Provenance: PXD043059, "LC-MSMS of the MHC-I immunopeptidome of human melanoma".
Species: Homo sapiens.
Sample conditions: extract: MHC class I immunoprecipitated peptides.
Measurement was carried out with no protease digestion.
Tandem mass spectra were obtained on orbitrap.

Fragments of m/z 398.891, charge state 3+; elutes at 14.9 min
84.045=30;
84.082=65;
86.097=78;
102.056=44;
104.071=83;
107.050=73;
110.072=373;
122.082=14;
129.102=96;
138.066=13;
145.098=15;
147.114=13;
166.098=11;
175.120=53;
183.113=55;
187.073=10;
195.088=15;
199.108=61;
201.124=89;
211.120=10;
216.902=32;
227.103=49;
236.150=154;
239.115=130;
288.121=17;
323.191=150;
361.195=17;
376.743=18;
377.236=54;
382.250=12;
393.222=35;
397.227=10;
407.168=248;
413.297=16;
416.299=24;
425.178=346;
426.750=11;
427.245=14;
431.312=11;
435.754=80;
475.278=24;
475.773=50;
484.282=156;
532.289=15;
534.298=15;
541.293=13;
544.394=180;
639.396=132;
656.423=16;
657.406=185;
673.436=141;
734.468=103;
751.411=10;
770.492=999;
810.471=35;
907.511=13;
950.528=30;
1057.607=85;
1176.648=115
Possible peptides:
1) HTADPEKRKL: confident
Bonds covered: 7 of 9
Protein's organism: Homo sapiens
Stretches of unproven order: A3-D4, R8-K9
Annotated peaks: 84.05 = imm(E-18); 84.08 = imm(K-17); 86.10 = imm(L/I); 102.06 = imm(E); 110.07 = imm(H); 187.07 = internal AD; 199.11 = internal PE-28; 211.12 = a2; 227.10 = internal PE; 239.12 = b2; 288.12 = internal TAD; 376.74 = y6-18^2+; 377.24 = y6-17^2+; 393.22 = prec-17^3+; 407.17 = b4-18; 413.30 = internal KRK; 416.30 = y3; 425.18 = b4; 532.29 = b9^2+; 544.39 = y4; 639.40 = internal PEKRK; 673.44 = y5; 770.49 = y6; 1057.61 = y9